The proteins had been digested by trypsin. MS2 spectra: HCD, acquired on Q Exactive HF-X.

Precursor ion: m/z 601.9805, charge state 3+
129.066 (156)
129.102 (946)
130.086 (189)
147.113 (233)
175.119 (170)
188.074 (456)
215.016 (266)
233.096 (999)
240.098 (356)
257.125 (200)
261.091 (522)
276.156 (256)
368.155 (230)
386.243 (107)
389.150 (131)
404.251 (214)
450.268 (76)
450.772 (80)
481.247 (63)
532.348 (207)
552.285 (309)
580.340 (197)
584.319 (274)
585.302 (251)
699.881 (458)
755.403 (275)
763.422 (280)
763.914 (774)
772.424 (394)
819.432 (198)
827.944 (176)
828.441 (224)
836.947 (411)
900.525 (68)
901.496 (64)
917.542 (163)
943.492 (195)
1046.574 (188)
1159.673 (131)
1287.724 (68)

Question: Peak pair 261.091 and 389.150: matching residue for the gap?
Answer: The interval measures 128.059 and matches glutamine (Q), residue mass 128.059.

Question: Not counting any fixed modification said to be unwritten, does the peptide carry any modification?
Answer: No, none.

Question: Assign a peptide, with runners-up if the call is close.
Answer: MEQQQLEEQKKKEK, 99%

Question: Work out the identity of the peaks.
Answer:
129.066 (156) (unassigned)
129.102 (946) (y1-H2O)
130.086 (189) (y1-NH3)
147.113 (233) (y1)
175.119 (170) (unassigned)
188.074 (456) (unassigned)
215.016 (266) (unassigned)
233.096 (999) (a2)
240.098 (356) (unassigned)
257.125 (200) (int(QQ))
261.091 (522) (b2)
276.156 (256) (y2)
368.155 (230) (unassigned)
386.243 (107) (y3-H2O)
389.150 (131) (b3)
404.251 (214) (y3)
450.268 (76) (y7-H2O++)
450.772 (80) (y7-H2O++ iso1)
481.247 (63) (unassigned)
532.348 (207) (y4)
552.285 (309) (unassigned)
580.340 (197) (y9++)
584.319 (274) (unassigned)
585.302 (251) (unassigned)
699.881 (458) (y11-NH3++)
755.403 (275) (unassigned)
763.422 (280) (y12-H2O++)
763.914 (774) (y12-NH3++)
772.424 (394) (y12++)
819.432 (198) (unassigned)
827.944 (176) (y13-H2O++)
828.441 (224) (y13-NH3++)
836.947 (411) (y13++)
900.525 (68) (y7-NH3)
901.496 (64) (unassigned)
917.542 (163) (y7)
943.492 (195) (unassigned)
1046.574 (188) (y8)
1159.673 (131) (y9)
1287.724 (68) (y10)